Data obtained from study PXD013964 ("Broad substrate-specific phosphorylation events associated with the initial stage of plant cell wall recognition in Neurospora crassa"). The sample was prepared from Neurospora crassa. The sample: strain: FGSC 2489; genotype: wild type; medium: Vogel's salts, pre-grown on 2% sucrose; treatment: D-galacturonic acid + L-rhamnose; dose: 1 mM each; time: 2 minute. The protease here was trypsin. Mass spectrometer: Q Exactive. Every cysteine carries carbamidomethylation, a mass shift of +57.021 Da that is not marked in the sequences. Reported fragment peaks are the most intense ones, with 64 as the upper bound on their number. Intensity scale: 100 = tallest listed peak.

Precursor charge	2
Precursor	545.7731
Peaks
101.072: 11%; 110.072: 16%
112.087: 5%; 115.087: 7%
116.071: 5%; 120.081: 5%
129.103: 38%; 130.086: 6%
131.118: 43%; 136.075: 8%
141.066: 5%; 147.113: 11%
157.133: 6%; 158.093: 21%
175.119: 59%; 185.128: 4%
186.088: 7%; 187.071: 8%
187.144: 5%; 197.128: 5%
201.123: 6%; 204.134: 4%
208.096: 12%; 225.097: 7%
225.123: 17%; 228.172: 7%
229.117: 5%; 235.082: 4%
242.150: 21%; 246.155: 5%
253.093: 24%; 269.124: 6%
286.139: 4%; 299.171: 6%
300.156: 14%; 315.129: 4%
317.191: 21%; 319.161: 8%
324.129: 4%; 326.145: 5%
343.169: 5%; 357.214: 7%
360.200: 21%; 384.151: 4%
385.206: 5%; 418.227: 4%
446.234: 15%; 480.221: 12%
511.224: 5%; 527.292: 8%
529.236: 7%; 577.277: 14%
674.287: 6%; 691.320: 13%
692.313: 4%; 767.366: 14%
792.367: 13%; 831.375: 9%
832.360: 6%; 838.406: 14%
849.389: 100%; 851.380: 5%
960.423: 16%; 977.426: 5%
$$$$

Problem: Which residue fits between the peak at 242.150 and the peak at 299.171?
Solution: Taking the difference yields 57.021, in agreement with glycine (G), residue mass 57.021.

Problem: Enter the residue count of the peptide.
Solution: 10 residues in total.

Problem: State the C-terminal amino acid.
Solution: Arginine [R].

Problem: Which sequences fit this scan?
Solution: LQGTNMEAAR
Estimated probability: 90%

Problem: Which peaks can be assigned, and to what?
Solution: 849.389 is y8 | 175.119 is y1 | 317.191 is y3 | 158.093 is y1-17 | 242.150 is b2 | 225.123 is b2-17 | 960.423 is y9-17 | 446.234 is y4 | 577.277 is y5 | 691.320 is y6 | 792.367 is y7 | 480.221 is y9-18^2 | 101.072 is immonium Q | 831.375 is y8-18 | 186.088 is int. QG | 674.287 is y6-17 | 832.360 is y8-17 | 299.171 is b3 | 112.087 is immonium R-17 | 246.155 is y2

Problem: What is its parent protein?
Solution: Succinate--CoA ligase [ADP-forming] subunit beta, mitochondrial (tca-9, Q9P567), residues 392 to 401.